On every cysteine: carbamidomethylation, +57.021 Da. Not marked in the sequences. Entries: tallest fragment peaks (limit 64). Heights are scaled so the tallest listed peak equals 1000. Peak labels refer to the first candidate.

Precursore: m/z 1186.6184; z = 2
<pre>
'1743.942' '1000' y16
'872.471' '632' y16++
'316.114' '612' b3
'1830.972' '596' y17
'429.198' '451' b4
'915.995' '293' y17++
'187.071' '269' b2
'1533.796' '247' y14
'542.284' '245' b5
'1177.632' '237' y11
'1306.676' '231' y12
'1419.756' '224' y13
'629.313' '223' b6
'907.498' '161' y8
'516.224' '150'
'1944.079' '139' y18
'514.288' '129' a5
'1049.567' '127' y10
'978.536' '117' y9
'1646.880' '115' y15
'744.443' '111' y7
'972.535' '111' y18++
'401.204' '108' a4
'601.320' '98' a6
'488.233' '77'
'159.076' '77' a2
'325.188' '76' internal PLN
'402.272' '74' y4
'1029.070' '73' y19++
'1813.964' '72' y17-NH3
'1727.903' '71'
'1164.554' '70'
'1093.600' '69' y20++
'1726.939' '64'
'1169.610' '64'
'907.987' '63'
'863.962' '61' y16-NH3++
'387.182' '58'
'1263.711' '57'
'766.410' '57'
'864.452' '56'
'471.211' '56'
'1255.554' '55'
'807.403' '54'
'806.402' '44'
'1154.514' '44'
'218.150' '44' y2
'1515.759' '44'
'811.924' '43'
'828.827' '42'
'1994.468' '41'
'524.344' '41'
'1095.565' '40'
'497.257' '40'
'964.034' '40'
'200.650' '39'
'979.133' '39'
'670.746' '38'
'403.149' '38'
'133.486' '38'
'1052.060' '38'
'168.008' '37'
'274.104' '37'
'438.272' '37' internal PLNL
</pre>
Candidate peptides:
  GEELLSPLNLEQAAYARDALAK, 90%
Calculated mass: 2371.2383 Da | Cleavages seen: 16 of 21 | Taxon: Homo sapiens | Residues the ladder does not order: G1-E2, A16-D18, A19-L20, A21-K22

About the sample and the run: The sample analysed here came from Homo sapiens. The peptides result from digestion with trypsin. Fragmentation: HCD.